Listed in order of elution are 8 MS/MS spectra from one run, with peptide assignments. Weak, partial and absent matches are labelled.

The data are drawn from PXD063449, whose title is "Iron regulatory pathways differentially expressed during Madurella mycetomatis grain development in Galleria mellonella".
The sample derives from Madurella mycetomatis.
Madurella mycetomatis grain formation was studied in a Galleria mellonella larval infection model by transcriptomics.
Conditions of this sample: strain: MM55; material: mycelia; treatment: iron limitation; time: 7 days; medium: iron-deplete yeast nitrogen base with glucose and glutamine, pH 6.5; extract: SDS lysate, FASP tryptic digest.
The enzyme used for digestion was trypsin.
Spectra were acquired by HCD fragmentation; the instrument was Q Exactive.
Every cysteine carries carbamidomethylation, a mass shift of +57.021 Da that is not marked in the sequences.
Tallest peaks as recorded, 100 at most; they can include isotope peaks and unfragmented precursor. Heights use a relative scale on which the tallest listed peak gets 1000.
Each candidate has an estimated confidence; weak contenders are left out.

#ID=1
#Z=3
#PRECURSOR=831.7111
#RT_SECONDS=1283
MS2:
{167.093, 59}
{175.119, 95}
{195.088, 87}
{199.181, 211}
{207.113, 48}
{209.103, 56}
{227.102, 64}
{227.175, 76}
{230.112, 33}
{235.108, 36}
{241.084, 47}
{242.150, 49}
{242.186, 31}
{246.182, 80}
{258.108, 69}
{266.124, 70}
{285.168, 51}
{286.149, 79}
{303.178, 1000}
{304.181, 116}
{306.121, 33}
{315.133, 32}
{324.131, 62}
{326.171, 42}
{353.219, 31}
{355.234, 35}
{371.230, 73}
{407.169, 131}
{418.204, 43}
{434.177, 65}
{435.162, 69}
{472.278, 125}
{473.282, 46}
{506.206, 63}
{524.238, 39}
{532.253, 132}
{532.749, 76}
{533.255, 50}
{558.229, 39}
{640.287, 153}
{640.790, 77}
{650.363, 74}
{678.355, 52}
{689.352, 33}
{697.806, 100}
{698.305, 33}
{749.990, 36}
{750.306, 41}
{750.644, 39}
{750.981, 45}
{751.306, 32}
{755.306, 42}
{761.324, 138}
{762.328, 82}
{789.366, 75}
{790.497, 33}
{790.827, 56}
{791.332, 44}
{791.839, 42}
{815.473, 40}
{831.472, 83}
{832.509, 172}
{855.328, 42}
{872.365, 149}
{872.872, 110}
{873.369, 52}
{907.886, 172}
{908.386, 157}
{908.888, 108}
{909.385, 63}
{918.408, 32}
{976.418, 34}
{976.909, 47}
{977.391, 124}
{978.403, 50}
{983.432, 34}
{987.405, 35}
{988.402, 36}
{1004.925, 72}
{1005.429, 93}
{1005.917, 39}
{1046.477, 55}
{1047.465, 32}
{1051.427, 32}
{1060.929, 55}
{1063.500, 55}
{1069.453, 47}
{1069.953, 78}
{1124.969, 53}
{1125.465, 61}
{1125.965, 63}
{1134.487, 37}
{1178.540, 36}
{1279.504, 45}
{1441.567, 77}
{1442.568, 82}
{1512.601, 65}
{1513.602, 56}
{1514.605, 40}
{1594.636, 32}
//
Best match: LIQEGHAYADDTDQETMRDQR at M+1 (secure)
Elemental formula: C101H158N32O40S; Calculated mass: 2491.1034 Da; Matched intensity: 63%
Labelled peaks:
y1 +R	175.119
y2 +Q	303.178
y3 +D	418.204
y8	1063.500
y8++	532.253
y9 +D	1178.540
y10++ +T	640.287
y11++ +D	697.806
y12++ +D	755.306
y13++ +A	790.827
y14++ +Y	872.365
y15++ +A	907.886
y16++ +H	976.418
y17++ +G	1004.925
y18++ +E	1069.453
b2 +LI	227.175
b3 +Q	355.234
b6 +EGH	678.355
y2-H2O	285.168
y2-NH3	286.149
y6-NH3	789.366
y7-NH3	918.408
y8-NH3	1046.477
y18-NH3++	1060.929
y19-NH3++	1124.969
a2	199.181
a6	650.363
internal GH-CO	167.093
internal GH	195.088
internal AY-CO	207.113
internal HA	209.103
internal QE-CO	230.112
internal AY	235.108
internal IQ	242.150
internal QE	258.108
internal GHA	266.124
internal EGH-H2O	306.121
internal QEG	315.133
internal EGH	324.131
y2 M+1	304.181
y10++ M+1	640.790
y11++ M+1	698.305
y13++ M+1	791.332
y13++ M+2	791.839
y14++ M+1	872.872
y14++ M+2	873.369
y15++ M+1	908.386
y15++ M+2	908.888
y15++ M+3	909.385
y17++ M+1	1005.429
y18++ M+1	1069.953
y19-NH3++ M+1	1125.465
y19-NH3++ M+2	1125.965

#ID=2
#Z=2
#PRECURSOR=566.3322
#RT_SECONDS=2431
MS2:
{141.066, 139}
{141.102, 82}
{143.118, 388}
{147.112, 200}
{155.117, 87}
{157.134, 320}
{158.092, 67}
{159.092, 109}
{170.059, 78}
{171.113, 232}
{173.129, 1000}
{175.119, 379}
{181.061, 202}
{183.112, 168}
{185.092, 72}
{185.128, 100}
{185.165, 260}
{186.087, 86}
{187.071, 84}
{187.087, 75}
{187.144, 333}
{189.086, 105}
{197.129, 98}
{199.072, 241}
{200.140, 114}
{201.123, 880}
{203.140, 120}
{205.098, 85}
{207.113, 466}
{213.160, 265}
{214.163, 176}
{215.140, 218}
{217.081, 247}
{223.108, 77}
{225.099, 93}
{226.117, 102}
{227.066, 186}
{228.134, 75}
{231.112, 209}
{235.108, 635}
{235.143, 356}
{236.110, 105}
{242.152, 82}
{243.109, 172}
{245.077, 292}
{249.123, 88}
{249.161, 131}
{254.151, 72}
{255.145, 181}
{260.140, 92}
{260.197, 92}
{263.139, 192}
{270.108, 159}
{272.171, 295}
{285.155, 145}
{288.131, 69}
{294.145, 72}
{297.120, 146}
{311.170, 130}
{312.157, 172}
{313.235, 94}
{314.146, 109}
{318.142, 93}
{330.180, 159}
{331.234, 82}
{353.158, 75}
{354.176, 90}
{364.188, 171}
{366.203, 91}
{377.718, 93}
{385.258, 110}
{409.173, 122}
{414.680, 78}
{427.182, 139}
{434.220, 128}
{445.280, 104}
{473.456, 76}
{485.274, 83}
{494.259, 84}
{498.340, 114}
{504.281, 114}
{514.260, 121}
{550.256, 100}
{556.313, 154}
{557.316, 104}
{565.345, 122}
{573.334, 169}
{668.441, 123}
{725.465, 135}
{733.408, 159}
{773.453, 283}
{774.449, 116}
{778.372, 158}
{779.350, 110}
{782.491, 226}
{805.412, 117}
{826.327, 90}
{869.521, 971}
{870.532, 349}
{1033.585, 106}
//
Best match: VYSGGGIIIPR (secure)
Elemental formula: C52H86N14O14; Calculated mass: 1130.6448 Da; Precursor error: +4.5 ppm; Matched intensity: 20%
Labelled peaks:
y1 +R	175.119
y2 +P	272.171
y3 +I	385.258
y4 +I	498.340
y6 +GI	668.441
y7 +G	725.465
y8 +G	782.491
y9 +S	869.521
b2 +VY	263.139
y1-NH3	158.092
y2-NH3	255.145
a2	235.143
y9 M+1	870.532

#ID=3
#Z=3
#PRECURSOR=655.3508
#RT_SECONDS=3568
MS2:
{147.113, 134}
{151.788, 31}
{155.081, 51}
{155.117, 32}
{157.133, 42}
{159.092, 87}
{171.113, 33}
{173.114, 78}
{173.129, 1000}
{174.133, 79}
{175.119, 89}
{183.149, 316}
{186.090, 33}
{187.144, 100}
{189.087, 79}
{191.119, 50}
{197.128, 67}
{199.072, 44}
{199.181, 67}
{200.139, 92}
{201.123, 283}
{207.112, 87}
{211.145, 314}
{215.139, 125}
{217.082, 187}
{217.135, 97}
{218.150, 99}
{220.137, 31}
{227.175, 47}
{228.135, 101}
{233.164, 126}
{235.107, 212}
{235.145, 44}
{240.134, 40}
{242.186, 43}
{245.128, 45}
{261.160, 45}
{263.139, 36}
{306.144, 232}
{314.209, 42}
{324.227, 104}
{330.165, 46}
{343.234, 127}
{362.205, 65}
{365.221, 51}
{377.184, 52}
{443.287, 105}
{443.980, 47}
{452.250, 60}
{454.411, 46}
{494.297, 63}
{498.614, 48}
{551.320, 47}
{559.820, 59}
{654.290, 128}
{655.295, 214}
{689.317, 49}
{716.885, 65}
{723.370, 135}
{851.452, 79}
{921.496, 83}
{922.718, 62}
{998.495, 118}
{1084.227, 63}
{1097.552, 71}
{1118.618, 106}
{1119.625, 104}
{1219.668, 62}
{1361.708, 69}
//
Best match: TVSELAGWGPLKGDVSFAK at M+2 (secure)
Elemental formula: C90H140N22O27; Calculated mass: 1961.0258 Da; Matched intensity: 42%
Labelled peaks:
y1 +K	147.113
y2 +A	218.150
y3 +F	365.221
y4 +S	452.250
y5 +V	551.320
y7 +GD	723.370
y8 +K	851.452
y11 +GPL	1118.618
y11++	559.820
y13 +GW	1361.708
y14++ +A	716.885
b2 +TV	201.123
b10	998.495
y2-H2O	200.139
a2	173.129
internal SFA	306.144
internal SEL	330.165
imm(W)	159.092
a2 M+1	174.133
y11 M+1	1119.625

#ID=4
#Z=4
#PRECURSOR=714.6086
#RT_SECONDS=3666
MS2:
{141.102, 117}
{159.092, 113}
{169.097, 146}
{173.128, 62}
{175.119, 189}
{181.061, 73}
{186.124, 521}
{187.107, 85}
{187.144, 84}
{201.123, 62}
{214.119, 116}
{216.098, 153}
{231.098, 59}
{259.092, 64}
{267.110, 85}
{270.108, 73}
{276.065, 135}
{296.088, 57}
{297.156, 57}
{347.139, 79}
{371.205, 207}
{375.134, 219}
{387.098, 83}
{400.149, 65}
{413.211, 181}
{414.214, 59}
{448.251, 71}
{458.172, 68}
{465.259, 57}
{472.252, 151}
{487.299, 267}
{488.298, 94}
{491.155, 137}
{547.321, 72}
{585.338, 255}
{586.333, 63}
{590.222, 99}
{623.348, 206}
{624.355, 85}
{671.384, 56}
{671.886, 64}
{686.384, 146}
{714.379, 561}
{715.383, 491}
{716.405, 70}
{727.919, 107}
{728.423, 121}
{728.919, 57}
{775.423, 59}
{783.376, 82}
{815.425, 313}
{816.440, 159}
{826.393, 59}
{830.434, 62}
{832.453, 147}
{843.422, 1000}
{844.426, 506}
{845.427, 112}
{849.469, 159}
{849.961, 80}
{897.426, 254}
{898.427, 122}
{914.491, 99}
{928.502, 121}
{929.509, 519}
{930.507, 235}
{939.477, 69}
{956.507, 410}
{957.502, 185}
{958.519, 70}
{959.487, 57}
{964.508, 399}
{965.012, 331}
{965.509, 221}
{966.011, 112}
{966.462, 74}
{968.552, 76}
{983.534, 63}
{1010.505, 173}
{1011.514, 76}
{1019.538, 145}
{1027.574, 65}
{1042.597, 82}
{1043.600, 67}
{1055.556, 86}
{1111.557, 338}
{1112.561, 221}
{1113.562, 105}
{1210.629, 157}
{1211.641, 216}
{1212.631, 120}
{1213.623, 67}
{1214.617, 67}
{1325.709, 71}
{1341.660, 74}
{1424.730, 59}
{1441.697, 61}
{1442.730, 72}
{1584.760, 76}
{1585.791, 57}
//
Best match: RVDTLEELVSQCDVVTINCPLHEK at M+1 (secure)
Elemental formula: C120H200N34O42S2; Calculated mass: 2853.4001 Da; Matched intensity: 41%
Labelled peaks:
y3 +HEK	413.211
y5 +PL	623.348
y6 +C	783.376
y7 +N	897.426
y8 +I	1010.505
y9 +T	1111.557
y10 +V	1210.629
y12 +DV	1424.730
y13 +C	1584.760
b3 +RVD	371.205
b4 +T	472.252
b5 +L	585.338
b7 +EE	843.422
b8 +L	956.507
b9 +V	1055.556
b7-NH3	826.393
b8-NH3	939.477
a7	815.425
a9	1027.574
internal CDV	375.134
internal SQCD	491.155
y3 M+1	414.214
y5 M+1	624.355
b7 M+1	844.426
b7 M+2	845.427
y7 M+1	898.427
b8 M+1	957.502
y8 M+1	1011.514
y9 M+1	1112.561
y9 M+2	1113.562
y10 M+1	1211.641

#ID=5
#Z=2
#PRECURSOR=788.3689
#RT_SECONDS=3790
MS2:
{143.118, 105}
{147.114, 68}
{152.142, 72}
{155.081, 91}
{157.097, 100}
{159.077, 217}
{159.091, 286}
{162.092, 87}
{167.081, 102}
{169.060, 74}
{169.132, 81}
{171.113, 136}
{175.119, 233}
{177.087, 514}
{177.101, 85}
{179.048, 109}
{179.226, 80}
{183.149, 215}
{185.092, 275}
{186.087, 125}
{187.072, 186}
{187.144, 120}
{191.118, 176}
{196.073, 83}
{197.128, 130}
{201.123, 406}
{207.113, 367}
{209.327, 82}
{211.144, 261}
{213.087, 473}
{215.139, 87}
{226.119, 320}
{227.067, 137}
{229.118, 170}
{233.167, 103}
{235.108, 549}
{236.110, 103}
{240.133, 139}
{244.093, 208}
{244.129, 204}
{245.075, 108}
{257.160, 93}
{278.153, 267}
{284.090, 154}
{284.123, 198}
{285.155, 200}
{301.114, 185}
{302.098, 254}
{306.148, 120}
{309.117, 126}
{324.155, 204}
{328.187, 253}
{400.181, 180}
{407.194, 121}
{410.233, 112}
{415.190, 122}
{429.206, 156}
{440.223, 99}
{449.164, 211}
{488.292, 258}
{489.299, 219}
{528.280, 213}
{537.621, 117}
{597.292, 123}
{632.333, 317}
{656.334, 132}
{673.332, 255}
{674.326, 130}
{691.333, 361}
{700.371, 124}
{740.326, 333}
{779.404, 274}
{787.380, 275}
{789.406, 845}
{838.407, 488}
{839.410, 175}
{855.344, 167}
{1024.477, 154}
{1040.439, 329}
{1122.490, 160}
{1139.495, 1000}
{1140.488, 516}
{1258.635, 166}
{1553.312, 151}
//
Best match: VGQDKYFGEDIFSA (secure)
Elemental formula: C72H102N16O24; Calculated mass: 1574.7253 Da; Precursor error: -1.3 ppm; Matched intensity: 32%
Labelled peaks:
y2 +SA	177.087
y3 +F	324.155
b2 +VG	157.097
b3 +Q	285.155
b4 +D	400.181
b5 +K	528.280
b6 +Y	691.333
b7 +F	838.407
b9 +GE	1024.477
b10 +D	1139.495
y2-H2O	159.077
y3-H2O	306.148
b6-H2O	673.332
a3	257.160
internal GQD	301.114
internal GED	302.098
internal DKY	407.194
internal GQDK	429.206
internal FGED	449.164
b7 M+1	839.410
b10 M+1	1140.488

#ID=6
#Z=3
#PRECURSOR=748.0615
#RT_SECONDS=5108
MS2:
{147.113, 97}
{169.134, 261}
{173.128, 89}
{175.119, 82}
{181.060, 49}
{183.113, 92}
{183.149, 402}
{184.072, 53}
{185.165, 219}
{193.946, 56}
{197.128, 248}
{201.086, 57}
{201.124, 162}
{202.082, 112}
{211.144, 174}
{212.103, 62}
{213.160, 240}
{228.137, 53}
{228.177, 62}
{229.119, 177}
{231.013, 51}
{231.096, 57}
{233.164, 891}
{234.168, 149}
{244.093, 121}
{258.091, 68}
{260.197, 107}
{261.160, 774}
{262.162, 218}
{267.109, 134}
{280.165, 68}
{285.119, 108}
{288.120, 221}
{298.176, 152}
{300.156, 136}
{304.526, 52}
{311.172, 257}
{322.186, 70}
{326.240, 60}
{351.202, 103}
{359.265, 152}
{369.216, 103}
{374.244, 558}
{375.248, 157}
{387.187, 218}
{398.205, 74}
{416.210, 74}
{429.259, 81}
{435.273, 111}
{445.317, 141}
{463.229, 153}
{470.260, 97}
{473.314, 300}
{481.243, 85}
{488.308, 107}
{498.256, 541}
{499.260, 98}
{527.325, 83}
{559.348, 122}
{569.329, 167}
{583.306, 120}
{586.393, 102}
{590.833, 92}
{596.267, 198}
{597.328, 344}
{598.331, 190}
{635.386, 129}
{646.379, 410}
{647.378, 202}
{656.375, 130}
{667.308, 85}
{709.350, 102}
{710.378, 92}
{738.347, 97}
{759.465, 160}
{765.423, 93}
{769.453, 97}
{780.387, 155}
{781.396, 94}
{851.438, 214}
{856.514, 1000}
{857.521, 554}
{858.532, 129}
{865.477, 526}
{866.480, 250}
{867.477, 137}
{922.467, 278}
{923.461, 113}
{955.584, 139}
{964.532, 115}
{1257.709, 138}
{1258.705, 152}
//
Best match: ISHEELAAALDQVTETVIFR (secure)
Elemental formula: C99H160N26O33; Calculated mass: 2241.1641 Da; Precursor error: -0.6 ppm; Matched intensity: 15%
Labelled peaks:
y1 +R	175.119
y2 +F	322.186
y3 +I	435.273
y5 +TV	635.386
y7 +TE	865.477
b2 +IS	201.124
b5 +HEE	596.267
b6 +L	709.350
b7 +A	780.387
b9 +AA	922.467
b2-H2O	183.113
a2	173.128
b7 M+1	781.396
y7 M+1	866.480
y7 M+2	867.477

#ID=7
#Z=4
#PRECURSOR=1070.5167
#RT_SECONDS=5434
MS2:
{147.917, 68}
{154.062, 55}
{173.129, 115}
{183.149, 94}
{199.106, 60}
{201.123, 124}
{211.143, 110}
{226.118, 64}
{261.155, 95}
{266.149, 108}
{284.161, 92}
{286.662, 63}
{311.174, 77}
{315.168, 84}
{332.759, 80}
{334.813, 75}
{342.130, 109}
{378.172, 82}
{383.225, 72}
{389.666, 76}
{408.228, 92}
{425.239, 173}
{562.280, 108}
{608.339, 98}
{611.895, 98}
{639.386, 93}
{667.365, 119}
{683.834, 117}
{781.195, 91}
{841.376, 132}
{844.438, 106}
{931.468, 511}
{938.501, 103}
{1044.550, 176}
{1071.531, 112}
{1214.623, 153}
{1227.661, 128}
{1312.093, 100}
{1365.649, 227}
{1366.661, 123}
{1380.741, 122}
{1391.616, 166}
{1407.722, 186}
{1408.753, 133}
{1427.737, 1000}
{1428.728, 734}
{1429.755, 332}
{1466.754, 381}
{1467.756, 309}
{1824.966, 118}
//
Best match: VRDFAVQDIISYPIEFCWDKDAEIPDEDTSLTVFNK at M+3 (uncertain)
Labelled peaks:
y2 +NK	261.155
y3 +F	408.228
y5 +TV	608.339
y12	1365.649
b8	931.468
b9 +I	1044.550
b12 +ISY	1407.722
internal KDA	315.168
internal PDE	342.130
y12 M+1	1366.661

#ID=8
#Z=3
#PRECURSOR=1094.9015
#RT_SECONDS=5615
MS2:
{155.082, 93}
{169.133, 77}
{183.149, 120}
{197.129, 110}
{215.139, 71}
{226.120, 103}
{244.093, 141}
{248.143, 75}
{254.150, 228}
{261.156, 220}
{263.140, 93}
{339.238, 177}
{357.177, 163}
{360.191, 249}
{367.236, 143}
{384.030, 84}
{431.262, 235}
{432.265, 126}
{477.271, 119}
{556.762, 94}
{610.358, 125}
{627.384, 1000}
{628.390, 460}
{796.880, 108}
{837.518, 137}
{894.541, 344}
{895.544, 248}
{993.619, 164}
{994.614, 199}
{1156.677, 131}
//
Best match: LTYVGSAQSDNYDQLLDQLYVGPIPVGINK at M+2 (probable)
Elemental formula: C148H230N36O48; Calculated mass: 3279.6663 Da; Matched intensity: 85%
Labelled peaks:
y2 +NK	261.156
y4 +GI	431.262
y6 +PV	627.384
y8 +PI	837.518
y9 +G	894.541
y10 +V	993.619
y11 +Y	1156.677
b2 +LT	215.139
b4 +YV	477.271
y6-NH3	610.358
b2-H2O	197.129
b3-H2O	360.191
internal GP	155.082
internal DQ	244.093
internal VGP	254.150
internal YV	263.140
internal DQL	357.177
internal VGPI	367.236
y4 M+1	432.265
y6 M+1	628.390
y9 M+1	895.544
y10 M+1	994.614